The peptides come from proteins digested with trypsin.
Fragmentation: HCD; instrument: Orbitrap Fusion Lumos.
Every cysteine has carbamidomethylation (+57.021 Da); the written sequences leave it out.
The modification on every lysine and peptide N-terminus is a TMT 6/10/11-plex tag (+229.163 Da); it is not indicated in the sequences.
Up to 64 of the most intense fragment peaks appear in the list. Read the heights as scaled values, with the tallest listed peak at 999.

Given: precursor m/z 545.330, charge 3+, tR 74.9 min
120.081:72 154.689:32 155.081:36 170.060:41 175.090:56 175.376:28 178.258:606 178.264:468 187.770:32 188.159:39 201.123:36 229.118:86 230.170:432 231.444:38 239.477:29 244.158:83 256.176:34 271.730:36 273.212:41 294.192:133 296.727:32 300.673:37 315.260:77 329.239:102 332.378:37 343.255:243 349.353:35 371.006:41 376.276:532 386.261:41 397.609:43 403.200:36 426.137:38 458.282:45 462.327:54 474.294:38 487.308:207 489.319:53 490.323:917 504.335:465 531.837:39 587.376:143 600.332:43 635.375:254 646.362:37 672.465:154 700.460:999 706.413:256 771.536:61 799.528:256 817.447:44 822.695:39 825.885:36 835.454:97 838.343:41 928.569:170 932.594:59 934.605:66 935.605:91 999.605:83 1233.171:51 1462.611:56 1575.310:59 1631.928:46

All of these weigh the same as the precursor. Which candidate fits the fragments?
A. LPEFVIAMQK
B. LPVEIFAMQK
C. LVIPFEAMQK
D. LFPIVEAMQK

D. How many b and y ions match? 8 for A, 8 for B, 10 for C and 13 for D.

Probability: 99%
Assignments: immonium F = 120.08, internal-VE-CO = 201.12, internal-VE = 229.12, cleaved tag = 230.17, y2-NH3^2 = 244.16, a1 = 315.26, b1 = 343.26, y1 = 376.28, a2 = 462.33, y2-NH3 = 487.31, b2 = 490.32, y2 = 504.34, b3 = 587.38, y3 = 635.38, y9^2 = 646.36, a4 = 672.47, b4 = 700.46, y4 = 706.41, a5 = 771.54, b5 = 799.53, y5-H2O = 817.45, y5 = 835.45, b6 = 928.57, b7 = 999.61